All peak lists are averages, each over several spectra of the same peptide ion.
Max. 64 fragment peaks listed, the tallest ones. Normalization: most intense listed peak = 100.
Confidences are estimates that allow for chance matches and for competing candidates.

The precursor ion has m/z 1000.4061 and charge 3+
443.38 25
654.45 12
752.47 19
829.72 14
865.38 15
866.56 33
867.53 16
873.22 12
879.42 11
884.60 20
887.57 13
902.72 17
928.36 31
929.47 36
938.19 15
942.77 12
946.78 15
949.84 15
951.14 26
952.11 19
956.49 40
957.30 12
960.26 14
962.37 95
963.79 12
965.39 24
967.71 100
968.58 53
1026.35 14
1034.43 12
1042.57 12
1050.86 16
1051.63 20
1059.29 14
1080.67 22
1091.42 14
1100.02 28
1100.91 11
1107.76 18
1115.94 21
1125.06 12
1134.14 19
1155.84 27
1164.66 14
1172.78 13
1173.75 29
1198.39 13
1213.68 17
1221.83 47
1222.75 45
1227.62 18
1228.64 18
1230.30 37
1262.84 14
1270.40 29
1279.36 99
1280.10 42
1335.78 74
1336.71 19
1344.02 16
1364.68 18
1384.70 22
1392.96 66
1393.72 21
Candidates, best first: {"NTNLNDEMDS[Phospho]EYEHFLTNFNTENK": "70%", "NTNLNDEMDSEY[Phospho]EHFLTNFNTENK": "25%"}
These differ only in where the modification sits.
What each peak is for the first candidate:
- 443.38: b4
- 654.45: b6-18
- 752.47: y6
- 866.56: y7
- 867.53: y7 isotope
- 928.36: y15-98^2
- 967.71: y8
- 968.58: y8 isotope
- 1034.43: y16^2
- 1080.67: y9
- 1100.02: y17^2
- 1164.66: y18^2
- 1198.39: b19^2
- 1221.83: y19^2
- 1227.62: y10
- 1230.30: y20-98^2
- 1279.36: y20^2
- 1335.78: y21^2
- 1364.68: y11
- 1392.96: y22^2

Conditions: Species sampled: Plasmodium falciparum. Dissociation method: CID. Low-resolution MS/MS; allow 0.5 m/z on fragment masses.